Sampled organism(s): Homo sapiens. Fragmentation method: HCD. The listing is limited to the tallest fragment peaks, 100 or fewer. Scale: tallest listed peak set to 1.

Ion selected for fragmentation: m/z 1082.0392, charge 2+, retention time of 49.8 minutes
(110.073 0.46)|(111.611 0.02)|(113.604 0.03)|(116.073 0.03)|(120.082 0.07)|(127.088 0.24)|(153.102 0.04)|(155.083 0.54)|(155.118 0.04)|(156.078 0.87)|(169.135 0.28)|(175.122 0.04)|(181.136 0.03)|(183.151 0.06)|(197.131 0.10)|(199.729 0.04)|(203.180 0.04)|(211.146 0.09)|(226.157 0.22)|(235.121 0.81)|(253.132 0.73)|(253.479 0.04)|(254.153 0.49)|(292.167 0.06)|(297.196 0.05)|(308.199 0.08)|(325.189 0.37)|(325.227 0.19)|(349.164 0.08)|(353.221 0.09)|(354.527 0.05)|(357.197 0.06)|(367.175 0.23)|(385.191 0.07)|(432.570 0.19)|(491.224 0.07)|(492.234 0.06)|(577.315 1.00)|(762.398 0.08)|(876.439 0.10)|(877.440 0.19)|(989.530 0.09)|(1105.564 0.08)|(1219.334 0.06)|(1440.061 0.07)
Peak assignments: y1 +H 156.078, y2 +P 253.132, y3 +N 367.175, y5 +PI 577.315, y7 +GQ 762.398, y8 +N 876.439, y9 +I 989.530, b2 +GP 155.083, b3 +V 254.153, b4 +V 353.221, y2-H2O 235.121, y3-H2O 349.164, a2 127.088, a3 226.157, a4 325.227, int PV-CO 169.135, int PI-CO 183.151, int PV 197.131, int PI 211.146, int PIN 325.189, imm. H 110.073, imm. F 120.082
Peptide: GPVVMAEDFLDINGQPINPH 0.99
Modifications: none; Chemical formula: C96H147N25O30S; Calculated monoisotopic mass: 2162.0466 Da; Mass error: +8.0 ppm; Intensity explained: 83%; From protein: V-type proton ATPase subunit B, kidney isoform (ATP6V1B1, P15313); Position in protein: 136-155; Neutral mass: 2162.064 Da